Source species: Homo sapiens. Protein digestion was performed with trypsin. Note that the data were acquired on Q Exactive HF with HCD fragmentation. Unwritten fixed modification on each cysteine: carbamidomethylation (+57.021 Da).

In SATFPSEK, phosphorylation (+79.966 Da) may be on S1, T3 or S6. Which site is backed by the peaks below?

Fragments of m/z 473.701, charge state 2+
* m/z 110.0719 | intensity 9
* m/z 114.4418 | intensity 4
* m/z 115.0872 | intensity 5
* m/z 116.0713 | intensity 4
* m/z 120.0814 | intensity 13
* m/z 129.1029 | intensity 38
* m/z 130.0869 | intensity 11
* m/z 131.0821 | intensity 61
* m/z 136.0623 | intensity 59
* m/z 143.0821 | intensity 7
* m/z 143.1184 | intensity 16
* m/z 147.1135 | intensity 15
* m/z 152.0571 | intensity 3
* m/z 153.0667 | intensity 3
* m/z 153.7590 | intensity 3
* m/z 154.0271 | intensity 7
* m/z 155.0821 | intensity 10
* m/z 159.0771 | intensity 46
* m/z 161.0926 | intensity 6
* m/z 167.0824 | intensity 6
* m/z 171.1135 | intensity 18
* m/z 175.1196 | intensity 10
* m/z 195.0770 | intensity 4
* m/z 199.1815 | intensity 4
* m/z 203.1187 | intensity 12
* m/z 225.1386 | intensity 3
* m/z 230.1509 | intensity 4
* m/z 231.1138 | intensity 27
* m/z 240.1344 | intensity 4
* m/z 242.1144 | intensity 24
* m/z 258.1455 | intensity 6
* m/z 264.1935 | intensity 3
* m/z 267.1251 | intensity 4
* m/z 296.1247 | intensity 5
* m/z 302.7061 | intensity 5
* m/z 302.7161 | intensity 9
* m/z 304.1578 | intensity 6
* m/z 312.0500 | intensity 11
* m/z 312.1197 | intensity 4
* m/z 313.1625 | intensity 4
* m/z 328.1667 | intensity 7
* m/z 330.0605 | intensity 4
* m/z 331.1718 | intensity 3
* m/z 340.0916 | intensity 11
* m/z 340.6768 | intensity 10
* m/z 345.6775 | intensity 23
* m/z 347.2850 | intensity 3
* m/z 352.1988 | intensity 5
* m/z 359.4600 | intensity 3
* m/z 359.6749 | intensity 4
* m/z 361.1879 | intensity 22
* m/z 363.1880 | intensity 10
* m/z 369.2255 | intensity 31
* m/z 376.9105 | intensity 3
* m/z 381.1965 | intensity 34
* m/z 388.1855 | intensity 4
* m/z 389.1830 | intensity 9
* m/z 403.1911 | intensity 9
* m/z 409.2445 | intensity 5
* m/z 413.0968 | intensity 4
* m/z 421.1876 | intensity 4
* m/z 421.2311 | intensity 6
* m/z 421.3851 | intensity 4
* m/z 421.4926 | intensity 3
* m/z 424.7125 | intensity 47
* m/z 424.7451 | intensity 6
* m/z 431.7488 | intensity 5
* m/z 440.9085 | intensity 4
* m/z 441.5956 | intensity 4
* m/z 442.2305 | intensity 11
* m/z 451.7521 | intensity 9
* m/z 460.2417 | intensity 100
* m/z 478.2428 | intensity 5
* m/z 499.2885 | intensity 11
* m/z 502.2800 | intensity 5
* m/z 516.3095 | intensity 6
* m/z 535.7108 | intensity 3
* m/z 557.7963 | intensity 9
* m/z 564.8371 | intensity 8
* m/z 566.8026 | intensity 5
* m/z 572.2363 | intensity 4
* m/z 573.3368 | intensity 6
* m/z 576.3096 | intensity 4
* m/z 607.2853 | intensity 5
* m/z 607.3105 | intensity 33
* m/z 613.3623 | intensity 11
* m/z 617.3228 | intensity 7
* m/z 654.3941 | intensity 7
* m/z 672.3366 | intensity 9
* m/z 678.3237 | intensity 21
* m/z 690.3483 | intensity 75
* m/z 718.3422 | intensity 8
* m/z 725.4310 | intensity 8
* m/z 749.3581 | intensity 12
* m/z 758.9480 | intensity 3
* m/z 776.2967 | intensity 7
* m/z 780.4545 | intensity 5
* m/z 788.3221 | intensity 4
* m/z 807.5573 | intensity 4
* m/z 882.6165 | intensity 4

T3 bears the modification, and the peptide is SAT[Phospho]FPSEK. The modification must be on T3, not on S1, to fit b2 at 159.0771 and y6 at 788.3221. The modification must be on T3, not on S6, to fit b3 at 340.0916, y4 at 460.2417 and y5 at 607.3105.

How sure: very high
Explained peaks:
147.1135 → y1
363.1880 → y3
460.2417 → y4
607.3105 → y5
304.1578 → y5(2+)
788.3221 → y6
159.0771 → b2
340.0916 → b3
129.1029 → y1-H2O
130.0869 → y1-NH3
258.1455 → y2-H2O
442.2305 → y4-H2O
690.3483 → y6-H3PO4
345.6775 → y6-H3PO4(2+)
381.1965 → y7-H3PO4(2+)
242.1144 → b3-H3PO4
389.1830 → b4-H3PO4
131.0821 → a2
424.7125 → p-H3PO4(2+)
120.0814 → immonium F